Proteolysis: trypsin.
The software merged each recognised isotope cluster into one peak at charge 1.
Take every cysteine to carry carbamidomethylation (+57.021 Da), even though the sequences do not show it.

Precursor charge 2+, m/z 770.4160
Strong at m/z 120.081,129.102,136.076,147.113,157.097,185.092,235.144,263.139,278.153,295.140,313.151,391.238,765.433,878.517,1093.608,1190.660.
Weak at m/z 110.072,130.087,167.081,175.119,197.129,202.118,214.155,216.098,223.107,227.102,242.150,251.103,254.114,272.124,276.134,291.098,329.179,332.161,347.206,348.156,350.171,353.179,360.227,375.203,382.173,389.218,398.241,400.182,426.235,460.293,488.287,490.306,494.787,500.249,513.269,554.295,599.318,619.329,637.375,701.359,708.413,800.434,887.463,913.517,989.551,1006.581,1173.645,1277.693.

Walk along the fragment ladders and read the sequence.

The precursor at m/z 770.4160 with charge 2+ has a neutral mass of 1538.817 Da.

Reading the y ions from the C-terminus, with water plus a proton (19.018) as the start:
y1 147.113: +128.095 = K
y2 278.153: +131.040 = M
y3 391.238: +113.085 = L/I
y4 490.306: +99.068 = V
y5 637.375: +147.069 = F
y6 708.413: +71.038 = A
y7 765.433: +57.020 = G
y8 878.517: +113.084 = L/I
y9 1006.581: +128.064 = Q
y10 1093.608: +87.027 = S
y11 1190.660: +97.052 = P
y12 1277.693: +87.033 = S
Mass difference, last y ion to MH+: 262.13 = a gap that could be V + Y

Here is the b series, read from the N-terminus and starting from a proton (1.007):
b2 263.139: +262.132 = a gap that could be V + Y
b3 350.171: +87.032 = S

The steps fix {262.132}SPSQLGAFVLMK, where a mass stands for residues that they leave open. Mass does not tell L from I, so L stands for either.

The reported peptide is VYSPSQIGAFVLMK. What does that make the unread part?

262.132 = VY (calculated 262.132)
Its calculated mass is 1538.817 Da, and the precursor gives 1538.817.

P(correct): 0.99
Fragment assignments: 120.08 (imm F), 129.10 (y1-H2O+), 130.09 (y1-NH3+), 136.08 (imm Y), 147.11 (y1+), 157.10 (internal SP-CO), 167.08 (internal SP-H2O), 185.09 (internal SP), 214.16 (internal QI-CO), 216.10 (internal SQ), 223.11 (internal YS-CO), 235.14 (a2+), 242.15 (internal QI), 251.10 (internal YS), 254.11 (internal SPS-H2O), 263.14 (b2+), 272.12 (internal SPS), 276.13 (internal GAF), 278.15 (y2+), 295.14 (internal PSQ-H2O), 313.15 (internal PSQ), 332.16 (b3-H2O+), 348.16 (internal YSP), 350.17 (b3+), 360.23 (internal FVL), 375.20 (internal GAFV), 389.22 (internal IGAF), 391.24 (y3+), 400.18 (internal SPSQ), 426.24 (internal PSQI), 490.31 (y4+), 554.30 (internal PSQIGA), 637.38 (y5+), 708.41 (y6+), 765.43 (y7+), 878.52 (y8+), 989.55 (y9-NH3+), 1006.58 (y9+), 1093.61 (y10+), 1173.65 (y11-NH3+), 1190.66 (y11+), 1277.69 (y12+)